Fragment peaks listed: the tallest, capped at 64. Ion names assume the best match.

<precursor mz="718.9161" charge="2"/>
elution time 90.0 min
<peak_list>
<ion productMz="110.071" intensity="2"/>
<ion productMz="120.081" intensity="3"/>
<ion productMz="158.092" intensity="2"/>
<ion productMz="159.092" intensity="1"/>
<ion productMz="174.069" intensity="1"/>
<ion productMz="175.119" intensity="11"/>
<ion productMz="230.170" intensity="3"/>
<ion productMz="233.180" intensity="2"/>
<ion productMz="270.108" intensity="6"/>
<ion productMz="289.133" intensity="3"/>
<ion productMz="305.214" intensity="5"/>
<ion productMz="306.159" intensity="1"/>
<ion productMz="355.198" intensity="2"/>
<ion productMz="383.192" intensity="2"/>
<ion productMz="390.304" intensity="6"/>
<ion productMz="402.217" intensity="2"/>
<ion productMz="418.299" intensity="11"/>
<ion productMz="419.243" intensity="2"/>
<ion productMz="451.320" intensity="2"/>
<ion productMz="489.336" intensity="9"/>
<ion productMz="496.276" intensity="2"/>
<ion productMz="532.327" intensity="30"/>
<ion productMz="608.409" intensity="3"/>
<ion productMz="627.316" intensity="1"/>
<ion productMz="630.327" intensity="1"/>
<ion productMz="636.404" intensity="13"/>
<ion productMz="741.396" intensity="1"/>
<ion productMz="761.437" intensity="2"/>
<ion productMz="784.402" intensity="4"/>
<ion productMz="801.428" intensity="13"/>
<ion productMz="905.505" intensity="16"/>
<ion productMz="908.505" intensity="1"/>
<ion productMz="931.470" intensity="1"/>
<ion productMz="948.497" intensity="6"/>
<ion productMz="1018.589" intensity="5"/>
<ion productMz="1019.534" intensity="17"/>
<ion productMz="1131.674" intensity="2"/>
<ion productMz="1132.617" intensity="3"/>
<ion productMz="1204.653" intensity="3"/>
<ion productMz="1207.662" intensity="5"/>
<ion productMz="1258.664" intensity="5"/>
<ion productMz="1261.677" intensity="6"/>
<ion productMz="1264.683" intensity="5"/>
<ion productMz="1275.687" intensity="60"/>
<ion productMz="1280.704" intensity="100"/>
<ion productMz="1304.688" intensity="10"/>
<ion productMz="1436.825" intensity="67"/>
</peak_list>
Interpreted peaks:
- y1 +R, 175.119
- y2 +M, 306.159
- y3 +L, 419.243
- y4 +I, 532.327
- y7 +PGD, 801.428
- y8 +F, 948.497
- y9 +A, 1019.534
- b1 +[TMTpro]-I, 418.299
- b2 +A, 489.336
- b3 +F, 636.404
- b6 +PGD, 905.505
- b7 +I, 1018.589
- b8 +L, 1131.674
- y1-NH3, 158.092
- y2-NH3, 289.133
- y3-NH3, 402.217
- y5-NH3, 630.327
- y7-NH3, 784.402
- y8-NH3, 931.470
- a1, 390.304
- a3, 608.409
- prec, 1436.825
- int PGD, 270.108
- int PGDI, 383.192
- int PGDIL, 496.276
- int PGDILM, 627.316
- imm(F), 120.081
- tag ion, 305.214
Rank 1: [TMTpro]-IAFPGDILMR, very high, 99%
Modified residues: a TMTpro tag on the N-terminus; Error: -0.4 ppm; Explained intensity: 53%; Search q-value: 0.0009; Measured neutral mass: 1435.818 Da; Cleavage: one end was not made by the enzyme

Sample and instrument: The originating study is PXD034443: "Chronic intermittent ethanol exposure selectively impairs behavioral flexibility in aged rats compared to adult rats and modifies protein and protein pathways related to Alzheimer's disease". Species sampled: Rattus norvegicus. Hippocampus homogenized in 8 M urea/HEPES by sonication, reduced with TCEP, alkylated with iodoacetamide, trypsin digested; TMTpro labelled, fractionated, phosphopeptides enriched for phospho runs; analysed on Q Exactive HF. The proteins had been digested by trypsin. The spectra were recorded on Q Exactive HF.